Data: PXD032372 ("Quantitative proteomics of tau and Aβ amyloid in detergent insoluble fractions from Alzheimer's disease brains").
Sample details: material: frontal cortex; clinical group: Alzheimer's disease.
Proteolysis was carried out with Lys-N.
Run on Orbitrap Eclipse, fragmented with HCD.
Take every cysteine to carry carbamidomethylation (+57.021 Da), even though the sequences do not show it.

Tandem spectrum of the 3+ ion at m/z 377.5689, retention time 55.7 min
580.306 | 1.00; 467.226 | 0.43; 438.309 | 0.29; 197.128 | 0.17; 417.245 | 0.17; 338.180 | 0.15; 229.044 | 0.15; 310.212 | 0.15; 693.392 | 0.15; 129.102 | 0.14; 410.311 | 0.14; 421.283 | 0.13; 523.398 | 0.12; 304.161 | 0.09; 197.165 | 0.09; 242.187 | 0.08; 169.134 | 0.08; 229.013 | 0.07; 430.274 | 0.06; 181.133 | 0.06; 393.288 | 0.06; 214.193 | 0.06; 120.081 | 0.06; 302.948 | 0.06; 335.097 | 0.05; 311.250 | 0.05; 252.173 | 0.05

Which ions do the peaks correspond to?
338.18: y2+
467.23: y3+
580.31: y4+
693.39: y5+
242.19: b2+
438.31: b4+
421.28: b4-NH3+
214.19: a2+
311.25: a3+
410.31: a4+
169.13: internal-PV-CO
197.13: internal-PV
310.21: internal-IPV

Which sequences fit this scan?
KIPVIIERY
Match probability: 99%

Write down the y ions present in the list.
y2, y3, y4 and y5.

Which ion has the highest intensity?
The peak at m/z 580.306 belongs to y4+, i.e. the last 4 residues (IERY), charge 1+.

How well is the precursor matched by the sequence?
Computed m/z 377.5693, giving -0.9 ppm error.

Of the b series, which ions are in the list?
b2 and b4.